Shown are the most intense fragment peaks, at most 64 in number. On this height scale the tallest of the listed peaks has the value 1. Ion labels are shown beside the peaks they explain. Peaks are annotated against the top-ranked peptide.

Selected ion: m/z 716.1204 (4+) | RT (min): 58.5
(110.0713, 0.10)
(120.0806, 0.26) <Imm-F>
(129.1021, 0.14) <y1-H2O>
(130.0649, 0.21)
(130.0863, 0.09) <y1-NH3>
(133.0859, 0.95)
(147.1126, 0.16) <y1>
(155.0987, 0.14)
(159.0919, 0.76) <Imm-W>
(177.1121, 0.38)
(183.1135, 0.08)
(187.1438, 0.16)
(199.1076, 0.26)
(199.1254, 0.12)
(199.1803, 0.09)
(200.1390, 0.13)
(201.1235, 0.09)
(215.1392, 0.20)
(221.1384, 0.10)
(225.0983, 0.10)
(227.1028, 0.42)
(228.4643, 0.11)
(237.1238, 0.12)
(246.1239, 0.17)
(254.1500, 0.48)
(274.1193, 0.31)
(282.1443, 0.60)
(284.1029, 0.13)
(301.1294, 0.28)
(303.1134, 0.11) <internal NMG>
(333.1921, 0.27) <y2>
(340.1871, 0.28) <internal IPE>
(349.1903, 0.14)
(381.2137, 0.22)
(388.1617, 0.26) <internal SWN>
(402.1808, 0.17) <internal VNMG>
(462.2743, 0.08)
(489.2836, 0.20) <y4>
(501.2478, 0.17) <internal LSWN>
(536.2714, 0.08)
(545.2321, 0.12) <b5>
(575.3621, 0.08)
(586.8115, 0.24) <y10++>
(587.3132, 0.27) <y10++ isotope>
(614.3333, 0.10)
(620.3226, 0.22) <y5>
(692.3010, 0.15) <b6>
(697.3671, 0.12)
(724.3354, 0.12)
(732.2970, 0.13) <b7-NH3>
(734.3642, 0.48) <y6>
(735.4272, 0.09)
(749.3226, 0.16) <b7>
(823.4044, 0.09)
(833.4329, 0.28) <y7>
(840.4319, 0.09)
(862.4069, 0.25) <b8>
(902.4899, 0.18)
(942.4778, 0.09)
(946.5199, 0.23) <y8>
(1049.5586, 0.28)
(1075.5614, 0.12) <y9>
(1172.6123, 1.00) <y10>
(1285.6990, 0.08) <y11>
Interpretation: SSQNQFGILTLSWNIPELVNMGVWK (confident)
PTMs: none
Precursor error: -2.0 ppm
Share of listed intensity explained: 47%
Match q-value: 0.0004
Protein match: Complement C3 (C3, Q2UVX4)
Organism: Bos taurus

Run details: The sample derives from Homo sapiens. The sample: strain: TC-71; material: extracellular vesicles from cell culture medium; health: Ewing sarcoma; medium: IMDM with 10% vesicle-depleted fetal bovine serum; time: 24 h conditioning; extract: RIPA lysate, tryptic digest. Protease: trypsin. Measurements were performed with Q Exactive as the instrument.